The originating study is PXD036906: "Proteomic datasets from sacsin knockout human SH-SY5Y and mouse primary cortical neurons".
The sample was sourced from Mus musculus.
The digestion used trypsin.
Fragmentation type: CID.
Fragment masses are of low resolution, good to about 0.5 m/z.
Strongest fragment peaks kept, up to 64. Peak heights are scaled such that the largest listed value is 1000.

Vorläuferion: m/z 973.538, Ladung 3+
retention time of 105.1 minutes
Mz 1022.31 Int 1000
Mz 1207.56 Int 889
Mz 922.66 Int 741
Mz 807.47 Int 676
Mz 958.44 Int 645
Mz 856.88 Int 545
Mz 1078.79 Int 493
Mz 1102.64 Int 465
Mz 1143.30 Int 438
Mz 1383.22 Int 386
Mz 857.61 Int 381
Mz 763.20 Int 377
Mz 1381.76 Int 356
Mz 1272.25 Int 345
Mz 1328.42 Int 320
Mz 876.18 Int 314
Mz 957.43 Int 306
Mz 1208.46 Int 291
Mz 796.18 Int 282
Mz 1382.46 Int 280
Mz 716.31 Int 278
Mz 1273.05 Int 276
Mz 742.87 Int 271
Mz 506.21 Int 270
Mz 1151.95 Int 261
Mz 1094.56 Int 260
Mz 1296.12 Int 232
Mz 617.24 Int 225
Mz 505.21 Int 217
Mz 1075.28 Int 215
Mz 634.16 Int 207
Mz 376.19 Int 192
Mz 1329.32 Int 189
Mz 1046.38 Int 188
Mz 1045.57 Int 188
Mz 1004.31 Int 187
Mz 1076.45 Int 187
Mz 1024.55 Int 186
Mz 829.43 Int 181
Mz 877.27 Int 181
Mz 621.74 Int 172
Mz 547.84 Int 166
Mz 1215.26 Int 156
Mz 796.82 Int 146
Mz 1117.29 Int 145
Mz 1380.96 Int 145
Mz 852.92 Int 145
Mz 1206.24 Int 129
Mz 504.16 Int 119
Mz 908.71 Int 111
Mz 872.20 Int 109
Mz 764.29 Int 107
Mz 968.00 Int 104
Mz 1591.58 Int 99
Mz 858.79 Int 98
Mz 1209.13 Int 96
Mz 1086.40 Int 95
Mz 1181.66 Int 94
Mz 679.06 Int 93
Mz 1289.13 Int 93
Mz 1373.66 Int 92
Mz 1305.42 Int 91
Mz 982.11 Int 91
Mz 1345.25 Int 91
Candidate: (+229.16)-VVEEAQK(+229.16)LEEVMAQLEEEK(+229.16) (99%)
Mods: a TMT 6/10/11-plex tag on the N-terminus, a TMT 6/10/11-plex tag on K7 and a TMT 6/10/11-plex tag on K19; Formula: C119[13C]12H219N26[15N]3O42S; Theoretical neutral mass: 2917.5927 Da; Matched intensity: 48%; Cleavages seen: 13 of 18; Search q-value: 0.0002; Protein: Cortactin-binding protein 2 (Cttnbp2, B9EJA2); Protein positions: 184-202
Annotation:
Mz 1022.31 Int 1000 b14++
Mz 1207.56 Int 889 b17++
Mz 922.66 Int 741 b12++
Mz 807.47 Int 676 b10++
Mz 958.44 Int 645 b13++
Mz 856.88 Int 545 b11++
Mz 1078.79 Int 493 b15++
Mz 1102.64 Int 465 unknown
Mz 1143.30 Int 438 b16++
Mz 1383.22 Int 386 unknown
Mz 857.61 Int 381 unknown
Mz 763.20 Int 377 y4
Mz 1381.76 Int 356 unknown
Mz 1272.25 Int 345 b18++
Mz 1328.42 Int 320 unknown
Mz 876.18 Int 314 unknown
Mz 957.43 Int 306 unknown
Mz 1208.46 Int 291 unknown
Mz 796.18 Int 282 unknown
Mz 1382.46 Int 280 unknown
Mz 716.31 Int 278 unknown
Mz 1273.05 Int 276 unknown
Mz 742.87 Int 271 b9++
Mz 506.21 Int 270 unknown
Mz 1151.95 Int 261 unknown
Mz 1094.56 Int 260 unknown
Mz 1296.12 Int 232 y18++
Mz 617.24 Int 225 y3-NH3
Mz 505.21 Int 217 y2
Mz 1075.28 Int 215 unknown
Mz 634.16 Int 207 y3
Mz 376.19 Int 192 y1
Mz 1329.32 Int 189 unknown
Mz 1046.38 Int 188 unknown
Mz 1045.57 Int 188 unknown
Mz 1004.31 Int 187 y6
Mz 1076.45 Int 187 unknown
Mz 1024.55 Int 186 unknown
Mz 829.43 Int 181 unknown
Mz 877.27 Int 181 unknown
Mz 621.74 Int 172 unknown
Mz 547.84 Int 166 unknown
Mz 1215.26 Int 156 unknown
Mz 796.82 Int 146 unknown
Mz 1117.29 Int 145 y15++
Mz 1380.96 Int 145 unknown
Mz 852.92 Int 145 unknown
Mz 1206.24 Int 129 unknown
Mz 504.16 Int 119 unknown
Mz 908.71 Int 111 unknown
Mz 872.20 Int 109 unknown
Mz 764.29 Int 107 y4 isotope
Mz 968.00 Int 104 unknown
Mz 1591.58 Int 99 unknown
Mz 858.79 Int 98 unknown
Mz 1209.13 Int 96 unknown
Mz 1086.40 Int 95 unknown
Mz 1181.66 Int 94 y16++
Mz 679.06 Int 93 unknown
Mz 1289.13 Int 93 unknown
Mz 1373.66 Int 92 unknown
Mz 1305.42 Int 91 unknown
Mz 982.11 Int 91 unknown
Mz 1345.25 Int 91 unknown